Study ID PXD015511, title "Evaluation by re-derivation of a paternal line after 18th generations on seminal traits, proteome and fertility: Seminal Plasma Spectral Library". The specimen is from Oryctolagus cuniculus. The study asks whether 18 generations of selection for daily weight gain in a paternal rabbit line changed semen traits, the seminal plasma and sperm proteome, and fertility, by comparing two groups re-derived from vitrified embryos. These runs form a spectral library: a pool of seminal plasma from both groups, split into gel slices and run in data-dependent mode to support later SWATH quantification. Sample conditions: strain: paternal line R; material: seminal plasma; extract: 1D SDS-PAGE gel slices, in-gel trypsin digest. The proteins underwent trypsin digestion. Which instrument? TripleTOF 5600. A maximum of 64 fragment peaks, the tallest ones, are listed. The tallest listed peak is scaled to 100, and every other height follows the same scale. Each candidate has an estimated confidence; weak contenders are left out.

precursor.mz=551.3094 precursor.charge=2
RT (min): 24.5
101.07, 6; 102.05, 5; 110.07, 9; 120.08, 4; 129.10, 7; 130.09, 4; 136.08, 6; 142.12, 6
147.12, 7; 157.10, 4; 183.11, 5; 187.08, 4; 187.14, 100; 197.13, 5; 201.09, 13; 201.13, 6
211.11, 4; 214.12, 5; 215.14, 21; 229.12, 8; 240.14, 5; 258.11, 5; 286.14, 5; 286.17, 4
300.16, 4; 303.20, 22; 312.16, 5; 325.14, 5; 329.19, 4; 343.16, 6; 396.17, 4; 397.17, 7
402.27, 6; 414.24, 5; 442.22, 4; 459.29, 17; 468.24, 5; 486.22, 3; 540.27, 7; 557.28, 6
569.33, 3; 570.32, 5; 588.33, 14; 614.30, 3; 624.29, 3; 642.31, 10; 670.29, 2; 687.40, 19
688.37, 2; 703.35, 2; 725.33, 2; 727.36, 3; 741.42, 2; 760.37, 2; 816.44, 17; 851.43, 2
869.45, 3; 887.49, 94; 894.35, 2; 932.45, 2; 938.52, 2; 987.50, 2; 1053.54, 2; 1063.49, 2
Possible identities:
  TIAEVEGVGVK, 0.99
Modified residues: none
Monoisotopic mass: 1100.6077 Da
Precursor mass error: -3.2 ppm
Share of listed intensity explained: 69%
Protein match: Arrestin domain containing 1 (ARRDC1, G1TDZ3)
Location: 219-229
Species: Oryctolagus cuniculus
Observed mass: 1100.604 Da
Peak assignments:
| m/z | ion |
|---|---|
| 102.05 | imm(E) |
| 130.09 | y1-17 |
| 147.12 | y1 |
| 157.10 | GV internal |
| 187.14 | a2 |
| 197.13 | b2-18 |
| 201.09 | AE internal |
| 211.11 | EV-18 internal |
| 214.12 | GVG internal |
| 215.14 | b2 |
| 229.12 | EV internal |
| 286.17 | b3 |
| 300.16 | AEV internal |
| 303.20 | y3 |
| 343.16 | EGVG internal |
| 402.27 | y4 |
| 459.29 | y5 |
| 570.32 | y6-18 |
| 588.33 | y6 |
| 687.40 | y7 |
| 816.44 | y8 |
| 887.49 | y9 |